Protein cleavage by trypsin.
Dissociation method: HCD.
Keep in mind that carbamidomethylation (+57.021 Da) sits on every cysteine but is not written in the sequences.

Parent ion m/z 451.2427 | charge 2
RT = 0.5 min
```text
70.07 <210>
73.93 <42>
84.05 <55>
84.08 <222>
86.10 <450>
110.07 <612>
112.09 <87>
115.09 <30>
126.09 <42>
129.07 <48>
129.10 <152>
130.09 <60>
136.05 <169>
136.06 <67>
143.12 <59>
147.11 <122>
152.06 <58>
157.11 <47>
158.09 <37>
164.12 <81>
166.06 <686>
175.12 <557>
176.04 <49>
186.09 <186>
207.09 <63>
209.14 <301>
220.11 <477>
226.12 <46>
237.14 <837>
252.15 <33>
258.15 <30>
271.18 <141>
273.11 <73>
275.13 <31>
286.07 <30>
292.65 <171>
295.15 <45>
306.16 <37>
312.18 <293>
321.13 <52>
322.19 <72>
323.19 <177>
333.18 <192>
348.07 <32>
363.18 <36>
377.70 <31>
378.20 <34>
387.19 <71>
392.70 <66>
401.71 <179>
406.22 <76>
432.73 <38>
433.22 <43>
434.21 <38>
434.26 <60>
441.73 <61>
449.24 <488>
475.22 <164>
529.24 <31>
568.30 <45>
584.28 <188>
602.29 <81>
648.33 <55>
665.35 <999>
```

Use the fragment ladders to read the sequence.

Precursor m/z = 451.2427, charge = 2+, neutral mass = 900.471 Da.

Take water plus a proton (19.018) as the start and read the y series from the C-terminus:
y1 175.12: +156.10 = R
y2 312.18: +137.06 = H
y4 568.30: +256.12 = perhaps Q + Q
y5 665.35: +97.05 = P
From the end of the y ladder to the whole peptide (MH+): 236.13 = a gap (could be H + V, in either order)

The steps fix (236.13 Da)P(256.12 Da)HR, where a mass stands for residues that they leave open.

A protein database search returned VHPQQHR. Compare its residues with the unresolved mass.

VH weighs 236.127, for the gap of 236.13.
QQ weighs 256.117, for the gap of 256.12.
Peptide mass: 900.468 Da (calculated).

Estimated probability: 99%
Ion assignments:
* 665.35 = y5
* 237.14 = b2
* 110.07 = Imm-H
* 175.12 = y1
* 209.14 = a2
* 312.18 = y2
* 70.07 = Imm-P
* 333.18 = y5^2
* 401.71 = y6^2
* 112.09 = Imm-R-17
* 84.05 = Imm-Q-17
* 648.33 = y5-17
* 157.11 = y1-18
* 226.12 = internal PQ
* 295.15 = y2-17
* 568.30 = y4
* 158.09 = y1-17
* 363.18 = internal HPQ